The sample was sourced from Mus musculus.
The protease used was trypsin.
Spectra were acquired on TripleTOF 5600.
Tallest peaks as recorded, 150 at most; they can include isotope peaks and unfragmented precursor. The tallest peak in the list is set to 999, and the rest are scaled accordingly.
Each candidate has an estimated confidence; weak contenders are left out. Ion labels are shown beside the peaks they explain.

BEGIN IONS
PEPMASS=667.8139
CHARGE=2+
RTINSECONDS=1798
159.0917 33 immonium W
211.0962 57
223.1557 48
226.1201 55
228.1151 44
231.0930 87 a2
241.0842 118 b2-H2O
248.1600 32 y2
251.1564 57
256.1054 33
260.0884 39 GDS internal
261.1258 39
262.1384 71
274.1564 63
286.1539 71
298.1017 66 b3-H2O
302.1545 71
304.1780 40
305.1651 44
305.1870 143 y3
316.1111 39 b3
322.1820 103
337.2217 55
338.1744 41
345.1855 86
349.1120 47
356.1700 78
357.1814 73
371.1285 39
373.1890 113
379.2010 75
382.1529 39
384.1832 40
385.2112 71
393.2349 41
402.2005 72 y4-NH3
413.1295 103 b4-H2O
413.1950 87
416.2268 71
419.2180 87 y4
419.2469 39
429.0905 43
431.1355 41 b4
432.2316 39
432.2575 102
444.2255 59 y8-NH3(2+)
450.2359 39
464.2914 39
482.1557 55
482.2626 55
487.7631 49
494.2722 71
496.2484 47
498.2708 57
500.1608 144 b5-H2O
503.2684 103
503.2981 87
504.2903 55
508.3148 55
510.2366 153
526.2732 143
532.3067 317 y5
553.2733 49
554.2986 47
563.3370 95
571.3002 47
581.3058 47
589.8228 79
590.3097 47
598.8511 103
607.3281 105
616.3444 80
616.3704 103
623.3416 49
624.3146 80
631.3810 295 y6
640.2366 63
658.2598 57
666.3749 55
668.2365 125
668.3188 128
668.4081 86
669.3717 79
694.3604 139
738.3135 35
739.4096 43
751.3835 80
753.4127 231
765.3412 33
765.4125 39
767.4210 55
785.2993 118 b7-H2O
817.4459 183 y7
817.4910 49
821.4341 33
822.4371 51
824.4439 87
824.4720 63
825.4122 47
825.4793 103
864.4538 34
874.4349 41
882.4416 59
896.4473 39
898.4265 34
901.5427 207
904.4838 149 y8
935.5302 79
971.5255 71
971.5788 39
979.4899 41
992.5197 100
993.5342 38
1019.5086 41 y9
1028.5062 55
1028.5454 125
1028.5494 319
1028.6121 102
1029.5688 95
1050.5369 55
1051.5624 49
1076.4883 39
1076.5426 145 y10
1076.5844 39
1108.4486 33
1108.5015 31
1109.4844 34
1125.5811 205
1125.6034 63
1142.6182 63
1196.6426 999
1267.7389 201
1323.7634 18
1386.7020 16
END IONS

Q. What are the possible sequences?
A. EEGDSWVLNGTK [confident]

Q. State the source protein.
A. Short-chain specific acyl-CoA dehydrogenase, mitochondrial (Acads, Q07417), residues 172 to 183.